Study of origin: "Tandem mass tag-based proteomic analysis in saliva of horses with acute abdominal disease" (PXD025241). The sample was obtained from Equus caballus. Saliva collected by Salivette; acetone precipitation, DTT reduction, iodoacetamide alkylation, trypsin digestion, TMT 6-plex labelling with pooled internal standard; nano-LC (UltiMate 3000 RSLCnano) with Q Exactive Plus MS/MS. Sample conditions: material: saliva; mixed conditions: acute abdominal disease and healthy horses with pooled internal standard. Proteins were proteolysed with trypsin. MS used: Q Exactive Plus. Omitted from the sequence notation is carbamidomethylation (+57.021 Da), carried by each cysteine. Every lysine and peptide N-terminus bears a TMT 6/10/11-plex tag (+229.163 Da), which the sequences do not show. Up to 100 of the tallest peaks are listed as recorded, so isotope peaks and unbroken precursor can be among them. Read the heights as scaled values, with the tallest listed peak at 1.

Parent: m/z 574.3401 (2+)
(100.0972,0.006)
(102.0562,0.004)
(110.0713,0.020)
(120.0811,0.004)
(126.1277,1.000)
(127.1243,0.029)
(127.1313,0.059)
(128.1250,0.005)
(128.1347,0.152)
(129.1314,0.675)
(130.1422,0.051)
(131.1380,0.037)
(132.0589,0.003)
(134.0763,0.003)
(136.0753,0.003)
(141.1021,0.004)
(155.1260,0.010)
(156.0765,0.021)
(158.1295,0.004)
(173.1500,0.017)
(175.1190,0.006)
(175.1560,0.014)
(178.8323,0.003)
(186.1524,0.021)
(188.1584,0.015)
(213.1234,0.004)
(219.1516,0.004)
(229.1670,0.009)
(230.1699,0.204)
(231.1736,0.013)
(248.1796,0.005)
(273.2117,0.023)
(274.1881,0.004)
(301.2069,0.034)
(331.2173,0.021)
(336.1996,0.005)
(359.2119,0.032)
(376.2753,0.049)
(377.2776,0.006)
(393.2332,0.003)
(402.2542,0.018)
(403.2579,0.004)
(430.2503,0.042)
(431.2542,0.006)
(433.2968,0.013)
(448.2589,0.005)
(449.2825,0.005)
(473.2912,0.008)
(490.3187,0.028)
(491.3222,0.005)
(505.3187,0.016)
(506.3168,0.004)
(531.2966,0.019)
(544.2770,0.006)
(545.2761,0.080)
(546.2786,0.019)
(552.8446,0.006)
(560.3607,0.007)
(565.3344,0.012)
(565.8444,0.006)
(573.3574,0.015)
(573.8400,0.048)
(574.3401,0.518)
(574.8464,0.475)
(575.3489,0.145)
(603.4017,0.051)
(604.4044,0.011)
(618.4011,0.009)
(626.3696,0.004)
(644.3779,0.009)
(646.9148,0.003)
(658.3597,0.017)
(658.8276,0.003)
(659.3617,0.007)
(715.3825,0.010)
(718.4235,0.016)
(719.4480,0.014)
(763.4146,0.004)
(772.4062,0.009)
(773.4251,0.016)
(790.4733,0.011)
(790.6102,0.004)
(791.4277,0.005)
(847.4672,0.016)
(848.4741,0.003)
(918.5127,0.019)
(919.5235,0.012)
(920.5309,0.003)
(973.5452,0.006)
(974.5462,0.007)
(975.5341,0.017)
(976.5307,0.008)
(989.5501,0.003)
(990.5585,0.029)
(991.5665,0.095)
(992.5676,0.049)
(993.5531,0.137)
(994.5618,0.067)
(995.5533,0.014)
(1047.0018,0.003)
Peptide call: AEDLGGK
How sure: almost certain
Modified residues: only the fixed ones; Cleavages seen: 6 of 6; Protein match: Polymeric immunoglobulin receptor (PIGR, A0A9L0T780); Protein positions: 241-247; Organism: Equus caballus; Order not fixed by the main ion series: none
Matched peaks: imm. E 102.06, tag reporter 126.13, tag reporter 127.12, tag reporter 127.13, tag reporter 128.13, tag reporter 128.13, tag reporter 129.13, tag reporter 130.14, tag reporter 131.14, cleaved tag 230.17, cleaved tag M+1 231.17, a1 273.21, b1 301.21, y1 376.28, y1 M+1 377.28, a2 402.25, a2 M+1 403.26, b2 430.25, b2 M+1 431.25, y2 433.30, y3-NH3 473.29, y3 490.32, y3 M+1 491.32, b3 545.28, b3 M+1 546.28, precursor-H2O 2+ 565.33, precursor 2+ 574.34, precursor 2+ M+1 574.85, precursor 2+ M+2 575.35, y4 603.40, y4 M+1 604.40, b4 658.36, b4 M+1 659.36, b5 715.38, y5 718.42, b6 772.41, y6 847.47, y6 M+1 848.47